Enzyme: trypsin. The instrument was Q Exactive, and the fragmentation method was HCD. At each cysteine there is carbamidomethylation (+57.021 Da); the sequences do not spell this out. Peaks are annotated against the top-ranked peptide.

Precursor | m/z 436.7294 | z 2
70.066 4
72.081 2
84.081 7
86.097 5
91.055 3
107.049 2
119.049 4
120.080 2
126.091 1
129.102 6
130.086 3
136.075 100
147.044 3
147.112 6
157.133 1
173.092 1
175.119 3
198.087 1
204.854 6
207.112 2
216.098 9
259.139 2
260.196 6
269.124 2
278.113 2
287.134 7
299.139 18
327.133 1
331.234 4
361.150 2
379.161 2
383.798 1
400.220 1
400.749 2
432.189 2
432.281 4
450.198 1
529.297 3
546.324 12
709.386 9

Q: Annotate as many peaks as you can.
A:
ion	m/z
y1 +K	147.112
y2 +L	260.196
y3 +A	331.234
y4 +T	432.281
y5 +N	546.324
y6 +Y	709.386
b2 +YY	327.133
y1-18	129.102
y1-17	130.086
y5-17	529.297
a2	299.139
internal-TA	173.092
internal-NT-18	198.087
internal-NT	216.098
internal-NTA-18	269.124
internal-YN	278.113
internal-NTA	287.134
internal-YNT-18	361.150
internal-YNT	379.161
internal-NTAL	400.220
internal-YNTA	450.198
immonium K-17	84.081
immonium L/I	86.097
immonium Y	136.075

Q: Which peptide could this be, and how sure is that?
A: YYNTALK (99%)

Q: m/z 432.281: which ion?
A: mz=432.281; ion=y4; description=the last 4 residues (TALK), charge 1+

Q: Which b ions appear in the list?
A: b2.

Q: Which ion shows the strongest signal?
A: The peak at m/z 136.075 belongs to immonium Y, i.e. the immonium ion of tyrosine.